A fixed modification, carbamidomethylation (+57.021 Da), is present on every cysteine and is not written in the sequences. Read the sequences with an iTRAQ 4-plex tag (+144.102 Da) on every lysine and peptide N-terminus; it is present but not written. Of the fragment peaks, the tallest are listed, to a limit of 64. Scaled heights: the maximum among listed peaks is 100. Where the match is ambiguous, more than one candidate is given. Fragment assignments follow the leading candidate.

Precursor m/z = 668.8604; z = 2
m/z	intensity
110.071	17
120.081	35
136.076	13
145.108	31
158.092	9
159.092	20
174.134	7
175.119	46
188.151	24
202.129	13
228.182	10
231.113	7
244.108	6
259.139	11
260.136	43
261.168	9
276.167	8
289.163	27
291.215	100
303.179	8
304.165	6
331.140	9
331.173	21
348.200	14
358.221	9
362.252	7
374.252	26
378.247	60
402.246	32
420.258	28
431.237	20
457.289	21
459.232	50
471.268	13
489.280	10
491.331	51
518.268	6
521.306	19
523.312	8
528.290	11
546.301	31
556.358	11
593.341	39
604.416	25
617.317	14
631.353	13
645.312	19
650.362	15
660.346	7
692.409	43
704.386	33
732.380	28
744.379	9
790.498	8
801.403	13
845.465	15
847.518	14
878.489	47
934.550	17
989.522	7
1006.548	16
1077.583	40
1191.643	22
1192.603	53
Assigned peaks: imm F 120.081; whole tag 145.108; y1-17 158.092; imm W 159.092; y1 175.119; y2-17 259.139; b1 260.136; y2 276.167; a2 303.179; VGF internal 304.165; b2 331.173; a3 431.237; b3 459.232; y5 593.341; a4 617.317; b4 645.312; p-17^2 660.346; y6 692.409; b5 744.379; b6 801.403; y7 878.489; y8-17 989.522; y8 1006.548; y9 1077.583
Best candidate: DAQWVGFITR
Posterior probability: 0.99
Other possibilities: none close
Elemental formula: C59[13C]3H93N16[15N]O16; Bond coverage: 8 of 9; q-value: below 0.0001; From protein: Acid ceramidase (Asah1, Q9WV54); Species: Mus musculus; Observed mass: 1335.706 Da; Stretches of unproven order: F7-I8

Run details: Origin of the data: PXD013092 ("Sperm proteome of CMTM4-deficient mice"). Taxonomy: Mus musculus. Recorded for this sample: material: sperm; itraq mix: Cmtm4 knockout and wild type. Cleaved with trypsin. What were the spectra measured on? Q Exactive.